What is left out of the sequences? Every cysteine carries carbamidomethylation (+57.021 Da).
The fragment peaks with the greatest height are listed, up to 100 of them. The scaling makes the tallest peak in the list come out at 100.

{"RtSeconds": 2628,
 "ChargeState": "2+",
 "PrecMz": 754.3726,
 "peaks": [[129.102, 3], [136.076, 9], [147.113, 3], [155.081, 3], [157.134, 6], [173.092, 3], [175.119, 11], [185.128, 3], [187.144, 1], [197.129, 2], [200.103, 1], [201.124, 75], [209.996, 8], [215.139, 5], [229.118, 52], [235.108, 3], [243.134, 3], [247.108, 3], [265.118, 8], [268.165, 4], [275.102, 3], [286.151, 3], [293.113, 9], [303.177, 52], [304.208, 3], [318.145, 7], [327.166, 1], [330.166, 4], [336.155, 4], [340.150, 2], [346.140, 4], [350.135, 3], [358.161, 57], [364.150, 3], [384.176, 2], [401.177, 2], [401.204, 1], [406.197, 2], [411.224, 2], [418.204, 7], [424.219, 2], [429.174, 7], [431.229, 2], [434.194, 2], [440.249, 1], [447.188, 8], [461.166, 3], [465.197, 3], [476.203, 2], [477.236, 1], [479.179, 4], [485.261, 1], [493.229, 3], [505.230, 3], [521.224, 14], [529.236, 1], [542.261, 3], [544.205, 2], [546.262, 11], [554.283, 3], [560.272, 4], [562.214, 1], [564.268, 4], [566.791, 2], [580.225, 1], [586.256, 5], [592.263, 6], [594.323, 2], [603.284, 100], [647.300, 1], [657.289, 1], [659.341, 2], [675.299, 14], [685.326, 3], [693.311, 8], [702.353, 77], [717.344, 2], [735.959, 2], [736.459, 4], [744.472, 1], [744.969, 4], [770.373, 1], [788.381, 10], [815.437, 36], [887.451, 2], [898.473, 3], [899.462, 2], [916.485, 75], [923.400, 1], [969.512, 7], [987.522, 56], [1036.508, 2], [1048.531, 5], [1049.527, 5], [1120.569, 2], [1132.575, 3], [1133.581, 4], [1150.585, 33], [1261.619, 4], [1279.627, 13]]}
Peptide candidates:
* DIEYATLVGQDQR [0.99]
Elemental formula: C64H102N18O24; Calculated monoisotopic mass: 1506.7314 Da; Explained intensity: 88%; Protein match: PilJ protein (pilJ, P73173); Species: Synechocystis sp.; Neutral mass: 1506.731 Da
Peak identities: immonium Y = 136.076, internal AT-H2O = 155.081, internal AT = 173.092, y1 = 175.119, internal TL-CO = 187.144, internal TL-H2O = 197.129, a2 = 201.124, internal TL = 215.139, b2 = 229.118, internal YA = 235.108, internal IE = 243.134, internal EY-CO = 265.118, internal EY-H2O = 275.102, y2-NH3 = 286.151, internal EY = 293.113, y2 = 303.177, internal YAT-H2O = 318.145, a3 = 330.166, internal YAT = 336.155, b3-H2O = 340.150, internal EYA-H2O = 346.140, b3 = 358.161, internal EYA = 364.150, y3-NH3 = 401.177, internal IEY = 406.197, y3 = 418.204, internal GQDQ = 429.174, internal EYAT = 465.197, internal IEYA = 477.236, y9-H2O++ = 485.261, a4 = 493.229, b4 = 521.224, y4-NH3 = 529.236, y4 = 546.262, a5 = 564.268, y10-H2O++ = 566.791, y5-NH3 = 586.256, b5 = 592.263, y5 = 603.284, b6-H2O = 675.299, y6-NH3 = 685.326, b6 = 693.311, y6 = 702.353, b7-H2O = 788.381, y7 = 815.437, b8-H2O = 887.451, y8-H2O = 898.473, y8-NH3 = 899.462, y8 = 916.485, y9-H2O = 969.512, y9 = 987.522, y10-H2O = 1132.575, y10-H2O 13C = 1133.581, y10 = 1150.585, y11-H2O = 1261.619, y11 = 1279.627

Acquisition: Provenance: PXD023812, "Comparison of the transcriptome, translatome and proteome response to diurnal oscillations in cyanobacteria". Derived from Synechocystis sp. PCC 6803 substr. GT-I. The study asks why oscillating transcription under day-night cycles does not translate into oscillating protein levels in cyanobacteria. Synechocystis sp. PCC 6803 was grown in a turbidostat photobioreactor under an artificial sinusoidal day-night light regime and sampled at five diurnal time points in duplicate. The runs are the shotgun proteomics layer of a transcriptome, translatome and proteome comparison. Sample conditions: strain: PCC 6803 substrain GT-I; material: cells; medium: BG-11; setting: turbidostat photobioreactor, artificial day-night light regime, 7% CO2. The protease here was trypsin. Fragmentation was carried out by HCD, with Q Exactive HF as the instrument.